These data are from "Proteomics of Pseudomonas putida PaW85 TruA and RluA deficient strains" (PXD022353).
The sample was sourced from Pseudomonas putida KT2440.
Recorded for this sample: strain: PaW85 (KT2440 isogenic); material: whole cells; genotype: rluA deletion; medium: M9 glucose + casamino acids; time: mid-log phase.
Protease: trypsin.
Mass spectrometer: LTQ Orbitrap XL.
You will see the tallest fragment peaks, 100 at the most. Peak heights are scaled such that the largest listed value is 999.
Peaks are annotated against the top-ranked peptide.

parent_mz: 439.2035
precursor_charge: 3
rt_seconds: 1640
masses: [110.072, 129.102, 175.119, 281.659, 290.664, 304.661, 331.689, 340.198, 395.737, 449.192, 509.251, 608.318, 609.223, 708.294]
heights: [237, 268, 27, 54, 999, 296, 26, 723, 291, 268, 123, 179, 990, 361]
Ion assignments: 175.119 -> y1 +R, 449.192 -> y3 +C[Carbamidomethyl]N, 609.223 -> y4 +C[Carbamidomethyl], 708.294 -> y5 +V, 509.251 -> b5, 608.318 -> b6 +V, 304.661 -> b6²⁺, 110.072 -> immonium H
Candidate: HGKGEVVC[Carbamidomethyl]C[Carbamidomethyl]NR
Confidence: high
Next best: none
Modified residues: carbamidomethylation on C8 and carbamidomethylation on C9
Elemental formula: C51H86N20O17S2
Calculated monoisotopic mass: 1314.5921 Da
Cleavages seen: 5 of 10
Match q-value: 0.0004
Precursor neutral mass: 1314.589 Da
Order not shown by the fragments: H1-E5, C9-N10